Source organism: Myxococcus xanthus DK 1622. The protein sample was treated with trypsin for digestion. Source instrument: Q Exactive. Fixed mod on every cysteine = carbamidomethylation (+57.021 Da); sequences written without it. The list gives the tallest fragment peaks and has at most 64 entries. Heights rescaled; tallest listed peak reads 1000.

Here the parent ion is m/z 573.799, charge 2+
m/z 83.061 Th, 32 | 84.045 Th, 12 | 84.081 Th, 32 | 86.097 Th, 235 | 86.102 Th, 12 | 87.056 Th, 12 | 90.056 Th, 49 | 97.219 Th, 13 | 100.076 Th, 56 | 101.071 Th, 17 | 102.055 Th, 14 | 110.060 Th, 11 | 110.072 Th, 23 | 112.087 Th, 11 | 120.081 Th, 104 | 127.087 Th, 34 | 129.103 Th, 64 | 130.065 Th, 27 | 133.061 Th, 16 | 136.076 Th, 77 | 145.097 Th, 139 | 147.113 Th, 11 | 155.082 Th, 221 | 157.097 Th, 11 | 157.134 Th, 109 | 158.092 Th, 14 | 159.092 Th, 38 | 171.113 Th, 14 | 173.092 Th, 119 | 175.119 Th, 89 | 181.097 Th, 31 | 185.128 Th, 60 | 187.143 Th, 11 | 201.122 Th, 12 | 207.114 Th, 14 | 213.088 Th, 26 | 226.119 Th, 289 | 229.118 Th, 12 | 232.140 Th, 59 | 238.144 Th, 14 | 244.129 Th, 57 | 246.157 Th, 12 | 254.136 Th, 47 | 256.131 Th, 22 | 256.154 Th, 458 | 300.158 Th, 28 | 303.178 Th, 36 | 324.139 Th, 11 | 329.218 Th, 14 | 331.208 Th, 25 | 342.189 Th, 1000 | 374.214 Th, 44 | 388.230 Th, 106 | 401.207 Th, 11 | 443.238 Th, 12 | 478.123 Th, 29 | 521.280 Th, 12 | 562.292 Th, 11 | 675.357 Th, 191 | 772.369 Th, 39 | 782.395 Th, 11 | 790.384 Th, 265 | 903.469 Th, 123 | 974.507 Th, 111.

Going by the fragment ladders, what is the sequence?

Converting the precursor at m/z 573.799 (2+) to neutral mass gives 1145.583 Da.

y-ion ladder, read starting at the C-terminus, from H2O plus a proton (19.018):
y1 175.119: +156.101 = R
y2 232.140: +57.021 = G
y3 331.208: +99.068 = V
y4 388.230: +57.022 = G
y6 675.357: +287.127 = a gap (could be M + R, or T + W, in either order)
y7 790.384: +115.027 = D
y8 903.469: +113.085 = L/I
y9 974.507: +71.038 = A
Delta mass, final y ion to intact peptide (MH+): 172.08 = a gap (could be A + T, in either order)

Start at 1.007 (a proton) and follow the b series from the N-terminus:
b2 173.092: +172.085 = a gap (could be A + T, in either order)
b3 244.129: +71.037 = A

Result: (172.085 Da)ALD(287.127 Da)GVGR, incomplete where a mass is shown. Mass does not tell L from I, so L stands for either.

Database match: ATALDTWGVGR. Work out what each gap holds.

AT weighs 172.085, for the gap of 172.085.
TW weighs 287.127, for the gap of 287.127.
The peptide's calculated mass is 1145.583 Da.

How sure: confident
Peak assignments:
- 226.12: b3-H2O
- 790.38: y7
- 86.10: imm(L/I)
- 155.08: b2-H2O
- 675.36: y6
- 145.10: a2
- 903.47: y8
- 173.09: b2
- 974.51: y9
- 157.13: int. AL-CO
- 388.23: y4
- 175.12: y1
- 129.10: int. GV-CO
- 185.13: int. AL
- 232.14: y2
- 244.13: b3
- 772.37: y7-H2O
- 159.09: imm(W)
- 300.16: int. ALD
- 331.21: y3
- 158.09: y1-NH3
- 229.12: int. LD
- 201.12: int. LD-CO
- 157.10: int. GV
- 112.09: imm(R-NH3)